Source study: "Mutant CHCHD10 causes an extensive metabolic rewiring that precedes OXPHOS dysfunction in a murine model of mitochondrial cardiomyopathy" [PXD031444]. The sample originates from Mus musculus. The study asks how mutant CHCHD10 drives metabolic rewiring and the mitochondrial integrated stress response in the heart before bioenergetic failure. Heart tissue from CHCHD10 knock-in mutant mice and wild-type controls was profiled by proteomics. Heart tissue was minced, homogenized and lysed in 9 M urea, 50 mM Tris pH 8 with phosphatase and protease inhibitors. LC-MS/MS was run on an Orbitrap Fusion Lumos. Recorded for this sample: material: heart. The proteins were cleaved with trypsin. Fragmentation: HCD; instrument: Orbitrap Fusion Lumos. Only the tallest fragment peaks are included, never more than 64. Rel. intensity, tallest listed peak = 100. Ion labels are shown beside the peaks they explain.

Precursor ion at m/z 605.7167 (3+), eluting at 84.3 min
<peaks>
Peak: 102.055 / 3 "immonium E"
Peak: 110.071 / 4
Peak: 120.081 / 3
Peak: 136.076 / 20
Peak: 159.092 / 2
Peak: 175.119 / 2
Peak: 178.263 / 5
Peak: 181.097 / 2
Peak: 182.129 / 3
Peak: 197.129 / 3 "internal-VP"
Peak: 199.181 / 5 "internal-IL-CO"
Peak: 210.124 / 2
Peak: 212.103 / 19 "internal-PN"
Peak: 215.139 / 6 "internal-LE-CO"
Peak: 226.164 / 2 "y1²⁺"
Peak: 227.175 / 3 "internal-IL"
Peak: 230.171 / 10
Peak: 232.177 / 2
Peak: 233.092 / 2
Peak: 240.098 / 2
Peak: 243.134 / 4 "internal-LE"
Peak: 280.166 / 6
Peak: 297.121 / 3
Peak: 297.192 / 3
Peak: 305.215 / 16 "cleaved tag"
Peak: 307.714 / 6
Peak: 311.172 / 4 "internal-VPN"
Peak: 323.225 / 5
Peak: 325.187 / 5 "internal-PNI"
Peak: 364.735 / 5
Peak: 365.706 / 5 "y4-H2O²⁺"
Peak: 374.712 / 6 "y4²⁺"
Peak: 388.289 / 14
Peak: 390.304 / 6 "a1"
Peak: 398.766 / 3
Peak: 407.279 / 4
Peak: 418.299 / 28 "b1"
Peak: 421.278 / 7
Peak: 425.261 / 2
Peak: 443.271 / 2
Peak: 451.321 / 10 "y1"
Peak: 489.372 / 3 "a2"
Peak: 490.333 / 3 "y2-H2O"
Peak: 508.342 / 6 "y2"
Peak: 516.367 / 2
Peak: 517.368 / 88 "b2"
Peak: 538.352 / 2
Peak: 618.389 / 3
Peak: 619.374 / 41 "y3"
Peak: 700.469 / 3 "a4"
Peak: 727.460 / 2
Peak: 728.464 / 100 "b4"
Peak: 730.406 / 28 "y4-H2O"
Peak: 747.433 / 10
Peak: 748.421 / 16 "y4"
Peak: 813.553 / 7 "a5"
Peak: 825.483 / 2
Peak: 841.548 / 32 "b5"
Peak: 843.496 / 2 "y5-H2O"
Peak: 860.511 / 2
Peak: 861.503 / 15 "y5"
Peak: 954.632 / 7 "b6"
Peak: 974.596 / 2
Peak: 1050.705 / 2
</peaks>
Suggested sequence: [TMTpro]-IVPNILLEQ[Ammonia-loss]GK[TMTpro] [0.70]
Precursor neutral mass: 1814.128 Da